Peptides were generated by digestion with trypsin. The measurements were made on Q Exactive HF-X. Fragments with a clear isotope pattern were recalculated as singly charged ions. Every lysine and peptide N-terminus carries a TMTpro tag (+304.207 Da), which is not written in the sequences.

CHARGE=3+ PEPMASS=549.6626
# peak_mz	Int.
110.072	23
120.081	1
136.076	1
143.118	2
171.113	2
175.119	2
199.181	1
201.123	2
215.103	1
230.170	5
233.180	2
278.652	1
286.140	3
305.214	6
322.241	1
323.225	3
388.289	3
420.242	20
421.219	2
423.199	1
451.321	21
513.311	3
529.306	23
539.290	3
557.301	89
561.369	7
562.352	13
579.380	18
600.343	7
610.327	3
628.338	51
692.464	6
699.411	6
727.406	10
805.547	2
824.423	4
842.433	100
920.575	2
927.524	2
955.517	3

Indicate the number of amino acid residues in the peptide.
A total of 9 residues.

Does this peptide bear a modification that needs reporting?
No modifications to list.

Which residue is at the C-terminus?
K (lysine).

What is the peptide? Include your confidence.
DHAVDLIQK
Probability: 99%
Could also be: none close

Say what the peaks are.
mz,ion
842.433,b5
557.301,b2
628.338,b3
110.072,Imm-H
529.306,a2
451.321,y1
420.242,b1
579.380,y2
562.352,y2-NH3
727.406,b4
600.343,a3
561.369,y2-H2O
305.214,whole tag
699.411,a4
692.464,y3
824.423,b5-H2O
286.140,AVD internal
539.290,b2-H2O
955.517,b6
610.327,b3-H2O
927.524,a6
171.113,AV internal
143.118,AV-CO internal
920.575,y5
805.547,y4
423.199,HAVD internal
215.103,VD internal